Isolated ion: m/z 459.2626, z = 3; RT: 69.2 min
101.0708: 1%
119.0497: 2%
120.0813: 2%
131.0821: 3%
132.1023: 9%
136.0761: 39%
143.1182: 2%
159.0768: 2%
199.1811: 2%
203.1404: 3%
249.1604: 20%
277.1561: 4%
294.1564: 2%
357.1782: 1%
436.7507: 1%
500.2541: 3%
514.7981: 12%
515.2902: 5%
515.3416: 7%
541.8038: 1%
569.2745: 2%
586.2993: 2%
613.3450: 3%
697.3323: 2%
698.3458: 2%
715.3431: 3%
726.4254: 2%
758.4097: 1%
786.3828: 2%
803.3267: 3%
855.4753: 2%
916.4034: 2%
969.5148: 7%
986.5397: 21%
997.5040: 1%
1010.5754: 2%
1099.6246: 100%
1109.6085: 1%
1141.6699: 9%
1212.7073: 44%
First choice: YLINEIDRIRA
Confidence in the match: 0.99
Modifications: none | Molecular formula: C61H102N18O18 | Calculated mass: 1374.7619 Da | Mass error: +2.9 ppm | Share of listed intensity explained: 77% | Bond coverage: 5 of 10 | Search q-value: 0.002 | Protein: Dystonin (DST, Q03001) | Position in protein: 981-991 | Protein's organism: Homo sapiens | Order not fixed by the main ion series: E5-D7, R8-A11
What each peak is: y9 1099.6246 | y10 1212.7073 | Y immonium 136.0761 | y8 986.5397 | a2 249.1604 | y4 515.3416 | y8-NH3 969.5148 | b2 277.1561 | y5-NH3 613.3450 | y6-NH3 726.4254 | y7-NH3 855.4753 | y9-NH3^2 541.8038 | y7^2 436.7507 | internal INE 357.1782

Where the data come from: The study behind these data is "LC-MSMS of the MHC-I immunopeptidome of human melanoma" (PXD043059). The sample was prepared from Homo sapiens. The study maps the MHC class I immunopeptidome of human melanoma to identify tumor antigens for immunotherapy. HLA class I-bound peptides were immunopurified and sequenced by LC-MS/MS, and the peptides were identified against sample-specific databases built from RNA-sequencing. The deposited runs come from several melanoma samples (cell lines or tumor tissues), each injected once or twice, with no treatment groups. The sample: extract: MHC class I immunoprecipitated peptides. Which protease was used? None; the peptides were measured undigested. Measured on orbitrap.